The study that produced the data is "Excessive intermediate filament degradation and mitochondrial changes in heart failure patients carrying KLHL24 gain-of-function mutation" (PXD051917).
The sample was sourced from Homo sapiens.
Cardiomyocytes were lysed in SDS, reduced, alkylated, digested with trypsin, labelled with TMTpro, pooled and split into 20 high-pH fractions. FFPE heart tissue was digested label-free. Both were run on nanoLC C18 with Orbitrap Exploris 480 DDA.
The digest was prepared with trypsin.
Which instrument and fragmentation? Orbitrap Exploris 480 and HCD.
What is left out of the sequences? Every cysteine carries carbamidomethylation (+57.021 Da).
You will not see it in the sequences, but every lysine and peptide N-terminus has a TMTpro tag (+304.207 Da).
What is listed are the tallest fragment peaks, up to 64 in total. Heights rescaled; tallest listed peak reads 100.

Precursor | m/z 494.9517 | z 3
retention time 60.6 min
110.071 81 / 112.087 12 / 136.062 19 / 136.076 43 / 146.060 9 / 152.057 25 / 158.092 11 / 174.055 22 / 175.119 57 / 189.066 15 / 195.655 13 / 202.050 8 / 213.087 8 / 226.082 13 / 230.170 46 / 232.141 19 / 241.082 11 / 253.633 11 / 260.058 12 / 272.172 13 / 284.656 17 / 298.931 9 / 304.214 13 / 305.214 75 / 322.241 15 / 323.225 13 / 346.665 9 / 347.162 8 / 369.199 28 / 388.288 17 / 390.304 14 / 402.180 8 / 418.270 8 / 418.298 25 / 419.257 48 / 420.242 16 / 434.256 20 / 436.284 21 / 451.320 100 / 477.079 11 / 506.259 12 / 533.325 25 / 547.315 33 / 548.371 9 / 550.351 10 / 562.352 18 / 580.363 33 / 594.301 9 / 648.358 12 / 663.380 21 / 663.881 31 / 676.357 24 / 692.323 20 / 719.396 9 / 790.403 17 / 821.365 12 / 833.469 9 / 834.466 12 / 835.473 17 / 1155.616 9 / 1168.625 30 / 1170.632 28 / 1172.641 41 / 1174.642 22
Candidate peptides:
#1 NQENLEK (0.98)
Mods: only the fixed ones
Chemical formula: C51[13C]14H109N13[15N]4O21
Calculated mass: 1481.8335 Da
Error: -0.2 ppm
Share of listed intensity explained: 26%
From protein: Uncharacterized protein C1orf21 (C1orf21, Q9H246)
Residues: 59-65
Species: Homo sapiens
Precursor neutral mass: 1481.833 Da
Stretches of unproven order: none
Matched peaks:
110.071 81 n/a / 112.087 12 n/a / 136.062 19 n/a / 136.076 43 n/a / 146.060 9 n/a / 152.057 25 n/a / 158.092 11 n/a / 174.055 22 n/a / 175.119 57 n/a / 189.066 15 n/a / 195.655 13 n/a / 202.050 8 n/a / 213.087 8 n/a / 226.082 13 n/a / 230.170 46 n/a / 232.141 19 n/a / 241.082 11 n/a / 253.633 11 n/a / 260.058 12 n/a / 272.172 13 n/a / 284.656 17 n/a / 298.931 9 n/a / 304.214 13 n/a / 305.214 75 intact tag / 322.241 15 n/a / 323.225 13 n/a / 346.665 9 n/a / 347.162 8 n/a / 369.199 28 n/a / 388.288 17 n/a / 390.304 14 n/a / 402.180 8 n/a / 418.270 8 n/a / 418.298 25 n/a / 419.257 48 b1 / 420.242 16 n/a / 434.256 20 n/a / 436.284 21 n/a / 451.320 100 y1 / 477.079 11 n/a / 506.259 12 n/a / 533.325 25 n/a / 547.315 33 b2 / 548.371 9 n/a / 550.351 10 n/a / 562.352 18 y2-H2O / 580.363 33 y2 / 594.301 9 n/a / 648.358 12 a3 / 663.380 21 n/a / 663.881 31 n/a / 676.357 24 b3 / 692.323 20 n/a / 719.396 9 n/a / 790.403 17 b4 / 821.365 12 n/a / 833.469 9 n/a / 834.466 12 n/a / 835.473 17 n/a / 1155.616 9 n/a / 1168.625 30 n/a / 1170.632 28 n/a / 1172.641 41 n/a / 1174.642 22 n/a